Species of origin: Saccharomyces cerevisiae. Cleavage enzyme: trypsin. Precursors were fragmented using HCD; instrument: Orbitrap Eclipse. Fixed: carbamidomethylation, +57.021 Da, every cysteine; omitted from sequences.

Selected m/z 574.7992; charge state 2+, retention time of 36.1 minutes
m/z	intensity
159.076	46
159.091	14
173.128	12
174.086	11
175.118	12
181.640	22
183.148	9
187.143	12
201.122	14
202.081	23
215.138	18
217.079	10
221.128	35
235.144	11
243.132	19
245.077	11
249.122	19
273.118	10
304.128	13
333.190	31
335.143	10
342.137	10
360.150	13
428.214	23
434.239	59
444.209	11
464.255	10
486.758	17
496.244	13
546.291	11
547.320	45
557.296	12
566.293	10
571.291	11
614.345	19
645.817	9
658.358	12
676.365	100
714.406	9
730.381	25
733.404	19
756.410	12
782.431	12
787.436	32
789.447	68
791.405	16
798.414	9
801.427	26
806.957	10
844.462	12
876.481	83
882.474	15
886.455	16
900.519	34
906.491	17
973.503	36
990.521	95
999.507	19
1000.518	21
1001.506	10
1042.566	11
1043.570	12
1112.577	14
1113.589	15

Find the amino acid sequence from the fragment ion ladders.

A neutral mass of 1147.584 Da follows from the precursor at m/z 574.7992 with charge 2+.

For the y series, read from the C-terminus and start from water plus a proton (19.018):
y2 333.190: +314.172 = tentatively K + W, order unknown
y3 434.239: +101.049 = T
y4 547.320: +113.081 = L/I
y5 676.365: +129.045 = E
y6 789.447: +113.082 = L/I
y7 876.481: +87.034 = S
y8 990.521: +114.040 = N
Spacing between the final y ion and MH+: 158.07 = tentatively A + S, or G + T, order unknown

b series, reading in from the N-terminus, initial value a proton (1.007):
b2 159.076: +158.069 = tentatively A + S, or G + T, order unknown
b3 273.118: +114.042 = N
b4 360.150: +87.032 = S

These steps get as far as {158.069}NSLELT{314.172}, leaving the gaps open. I and L are not distinguished.

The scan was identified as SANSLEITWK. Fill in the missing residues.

- SA: calculated 158.069, observed 158.069
- WK: calculated 314.174, observed 314.172
Whole peptide: calculated 1147.587 Da, measured 1147.584.

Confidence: confident
Explained peaks:
* 159.076 = b2
* 159.091 = imm W
* 173.128 = internal SL-CO
* 174.086 = internal NS-CO
* 187.143 = internal IT-CO
* 201.122 = internal SL
* 202.081 = internal NS
* 215.138 = internal IT
* 243.132 = internal LE
* 273.118 = b3
* 333.190 = y2
* 342.137 = b4-H2O
* 360.150 = b4
* 434.239 = y3
* 444.209 = internal NSLE
* 486.758 = y8-H2O++
* 547.320 = y4
* 658.358 = y5-H2O
* 676.365 = y5
* 789.447 = y6
* 876.481 = y7
* 973.503 = y8-NH3
* 990.521 = y8